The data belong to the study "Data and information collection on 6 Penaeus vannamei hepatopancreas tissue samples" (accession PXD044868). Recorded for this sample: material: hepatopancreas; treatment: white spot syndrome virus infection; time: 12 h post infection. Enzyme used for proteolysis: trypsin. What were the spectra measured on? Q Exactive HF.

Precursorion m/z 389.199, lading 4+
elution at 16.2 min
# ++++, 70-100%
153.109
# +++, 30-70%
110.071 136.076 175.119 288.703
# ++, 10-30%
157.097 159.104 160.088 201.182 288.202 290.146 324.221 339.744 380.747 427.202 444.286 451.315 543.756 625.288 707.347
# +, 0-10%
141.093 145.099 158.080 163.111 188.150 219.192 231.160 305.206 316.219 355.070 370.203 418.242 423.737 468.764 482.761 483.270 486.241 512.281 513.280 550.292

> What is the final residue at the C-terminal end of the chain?
R = arginine.

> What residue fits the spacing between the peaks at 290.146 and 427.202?
The distance between the peaks is 137.056, which fits the residue mass of histidine (H), 137.059.

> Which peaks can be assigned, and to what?
175.119 (y1), 290.146 (y2), 427.202 (y3), 486.241 (y7++), 543.756 (y8++), 370.203 (b3++), 482.761 (b5++), 110.071 (Imm-H), 136.076 (Imm-Y)

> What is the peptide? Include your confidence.
(itraq8)-YDRPQYHDR
Probability: 0.99
Other possibilities: none

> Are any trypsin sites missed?
Zero missed sites.

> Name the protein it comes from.
Transformer-2 protein (C7M84_017849, A0A3R7LVI2), residues 192 to 200.

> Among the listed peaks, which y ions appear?
y1, y2, y3, y7 and y8.